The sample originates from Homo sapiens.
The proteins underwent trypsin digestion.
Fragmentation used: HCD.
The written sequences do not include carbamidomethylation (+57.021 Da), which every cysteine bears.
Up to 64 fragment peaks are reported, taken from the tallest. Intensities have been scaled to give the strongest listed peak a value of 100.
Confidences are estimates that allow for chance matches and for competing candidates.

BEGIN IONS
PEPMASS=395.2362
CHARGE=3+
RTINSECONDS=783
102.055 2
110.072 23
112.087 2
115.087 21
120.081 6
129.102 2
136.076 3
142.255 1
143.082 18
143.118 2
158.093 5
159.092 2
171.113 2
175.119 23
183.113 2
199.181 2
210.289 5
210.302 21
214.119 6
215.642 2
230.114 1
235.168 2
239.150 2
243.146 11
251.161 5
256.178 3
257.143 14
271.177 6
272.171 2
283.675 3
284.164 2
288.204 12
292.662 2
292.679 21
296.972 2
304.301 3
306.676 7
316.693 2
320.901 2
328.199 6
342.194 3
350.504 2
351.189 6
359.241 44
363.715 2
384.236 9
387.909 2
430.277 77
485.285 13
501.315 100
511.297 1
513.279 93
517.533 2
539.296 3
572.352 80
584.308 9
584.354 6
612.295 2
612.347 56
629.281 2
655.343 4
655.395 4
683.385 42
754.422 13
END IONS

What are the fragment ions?
102.06 imm(E)
112.09 imm(R-NH3)
115.09 internal AA-CO
120.08 b2-NH3++
143.08 internal AA
143.12 internal VA-CO
158.09 y1-NH3
171.11 internal VA
175.12 y1
214.12 internal AAA
215.64 y4++
239.15 b2-NH3
251.16 y5++
256.18 b2
257.14 b4++
271.18 y2-NH3
288.20 y2
306.68 b5++
342.19 b6++
359.24 y3
384.24 b3
430.28 y4
485.29 a4
501.32 y5
513.28 b4
572.35 y6
584.35 a5
612.35 b5
683.39 b6
754.42 b7

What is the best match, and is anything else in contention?
VRQEVAAAALR (almost certain, 99%)

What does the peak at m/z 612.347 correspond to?
You are looking at b5 at m/z 612.347, which corresponds to the first 5 residues (VRQEV), charge 1+.

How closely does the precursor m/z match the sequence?
The mass error is +2.9 ppm, as the calculated m/z is 395.2350.